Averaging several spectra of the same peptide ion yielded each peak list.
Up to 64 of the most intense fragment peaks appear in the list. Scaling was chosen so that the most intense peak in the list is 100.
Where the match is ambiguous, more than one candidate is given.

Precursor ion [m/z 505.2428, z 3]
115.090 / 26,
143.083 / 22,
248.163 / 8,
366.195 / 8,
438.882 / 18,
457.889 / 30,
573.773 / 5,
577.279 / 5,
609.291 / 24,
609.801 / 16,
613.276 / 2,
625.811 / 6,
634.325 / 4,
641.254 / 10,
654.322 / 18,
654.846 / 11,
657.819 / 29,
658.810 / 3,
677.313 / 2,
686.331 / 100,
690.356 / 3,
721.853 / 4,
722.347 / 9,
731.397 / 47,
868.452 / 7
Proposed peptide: AAGPAM(+15.99)MHPSEAVTK - possible, 55%; or AAGPAMM(+15.99)HPSEAVTK - possible, 45%
Fragment annotation, taking the likeliest candidate: [(686.331, "y13^2+"), (731.397, "y7"), (457.889, "y13^3+"), (657.819, "y12^2+"), (115.090, "a2"), (609.291, "y11^2+"), (143.083, "b2"), (654.322, "y13-CH4SO^2+"), (438.882, "y12^3+"), (609.801, "y11^2+ M+1"), (248.163, "y2"), (868.452, "y8"), (625.811, "y12-CH4SO^2+"), (573.773, "y10^2+"), (721.853, "y14^2+")]

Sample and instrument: The material is from Zea mays. Fragmented using CID.